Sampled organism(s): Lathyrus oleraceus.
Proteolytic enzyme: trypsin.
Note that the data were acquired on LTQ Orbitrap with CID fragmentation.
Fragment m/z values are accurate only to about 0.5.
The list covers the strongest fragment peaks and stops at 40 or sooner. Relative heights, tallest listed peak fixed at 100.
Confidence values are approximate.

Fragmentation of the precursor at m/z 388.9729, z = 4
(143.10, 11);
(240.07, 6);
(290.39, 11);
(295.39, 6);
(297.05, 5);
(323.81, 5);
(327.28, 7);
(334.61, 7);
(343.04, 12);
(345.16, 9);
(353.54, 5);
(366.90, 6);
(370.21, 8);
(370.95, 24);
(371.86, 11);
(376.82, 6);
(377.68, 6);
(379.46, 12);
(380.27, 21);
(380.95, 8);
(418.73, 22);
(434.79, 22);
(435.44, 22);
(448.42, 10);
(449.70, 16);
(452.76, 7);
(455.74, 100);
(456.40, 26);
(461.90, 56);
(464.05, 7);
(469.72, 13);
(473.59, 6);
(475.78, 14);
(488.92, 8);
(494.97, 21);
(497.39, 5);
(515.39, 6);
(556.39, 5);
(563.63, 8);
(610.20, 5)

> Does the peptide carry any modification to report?
The answer is no.

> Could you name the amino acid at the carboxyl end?
K, that is, lysine.

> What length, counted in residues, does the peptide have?
Number of residues: 15.

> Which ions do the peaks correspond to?
461.90 [y13+++] | 418.73 [y12+++] | 434.79 [y9++] | 435.44 [b8++] | 494.97 [y14+++] | 469.72 [b14+++] | 343.04 [y7++ or b6++] | 143.10 [a2+] | 290.39 [y9+++] | 345.16 [y3+] | 563.63 [y11++] | 556.39 [b5+]

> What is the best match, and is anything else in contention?
AVEKKEPSGGPKPTK, confident, 99%

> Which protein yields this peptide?
Elongation factor 1-alpha (KIW84_065173, A0A9D4WEL5, Pisum sativum), residues 428 to 442; number of other genes with the same peptide: 1.

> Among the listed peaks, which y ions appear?
y3, y9, y11, y12, y13 and y14.

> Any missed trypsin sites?
Cleavage did not occur after K4 and K5; the total is 2.